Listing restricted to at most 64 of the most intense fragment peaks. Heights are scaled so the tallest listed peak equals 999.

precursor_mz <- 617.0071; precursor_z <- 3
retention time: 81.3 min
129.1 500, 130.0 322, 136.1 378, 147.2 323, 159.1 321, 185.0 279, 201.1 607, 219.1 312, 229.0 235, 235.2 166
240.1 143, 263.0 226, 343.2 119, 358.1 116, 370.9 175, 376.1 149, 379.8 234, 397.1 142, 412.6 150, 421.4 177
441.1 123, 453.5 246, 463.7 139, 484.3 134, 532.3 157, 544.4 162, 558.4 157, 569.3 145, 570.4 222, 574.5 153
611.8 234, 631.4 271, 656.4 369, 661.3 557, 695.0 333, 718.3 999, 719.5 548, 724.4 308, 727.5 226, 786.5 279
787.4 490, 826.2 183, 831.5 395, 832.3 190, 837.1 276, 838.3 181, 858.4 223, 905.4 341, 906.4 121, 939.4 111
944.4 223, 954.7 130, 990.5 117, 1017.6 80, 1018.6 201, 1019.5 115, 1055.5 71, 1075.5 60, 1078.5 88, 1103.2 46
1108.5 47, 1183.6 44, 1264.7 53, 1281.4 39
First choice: LRIMFPM[Oxidation]IISVEEVR (prob. 0.95)
PTMs: oxidation on M7
Elemental formula: C83H141N21O22S2
Theoretical neutral mass: 1848.0001 Da
Observed mass: 1847.999 Da
Marked peaks:
129.1 500 unknown, 130.0 322 unknown, 136.1 378 b2^2+, 147.2 323 unknown, 159.1 321 unknown, 185.0 279 unknown, 201.1 607 unknown, 219.1 312 unknown, 229.0 235 unknown, 235.2 166 unknown
240.1 143 unknown, 263.0 226 unknown, 343.2 119 unknown, 358.1 116 unknown, 370.9 175 unknown, 376.1 149 unknown, 379.8 234 b6^2+, 397.1 142 unknown, 412.6 150 unknown, 421.4 177 unknown
441.1 123 unknown, 453.5 246 b7^2+, 463.7 139 unknown, 484.3 134 unknown, 532.3 157 y4, 544.4 162 unknown, 558.4 157 unknown, 569.3 145 unknown, 570.4 222 unknown, 574.5 153 unknown
611.8 234 unknown, 631.4 271 y5, 656.4 369 unknown, 661.3 557 b5, 695.0 333 unknown, 718.3 999 y6, 719.5 548 unknown, 724.4 308 b12^2+, 727.5 226 unknown, 786.5 279 unknown
787.4 490 unknown, 826.2 183 unknown, 831.5 395 y7, 832.3 190 y7 iso1, 837.1 276 unknown, 838.3 181 unknown, 858.4 223 unknown, 905.4 341 b7, 906.4 121 b7 iso1, 939.4 111 unknown
944.4 223 y8, 954.7 130 unknown, 990.5 117 unknown, 1017.6 80 unknown, 1018.6 201 b8, 1019.5 115 b8 iso1, 1055.5 71 unknown, 1075.5 60 unknown, 1078.5 88 unknown, 1103.2 46 unknown
1108.5 47 unknown, 1183.6 44 unknown, 1264.7 53 unknown, 1281.4 39 unknown

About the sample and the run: Digestion protease: trypsin. Acquired on Orbitrap Fusion with HCD. Fragments were measured at unit resolution, so match them within 0.5 m/z.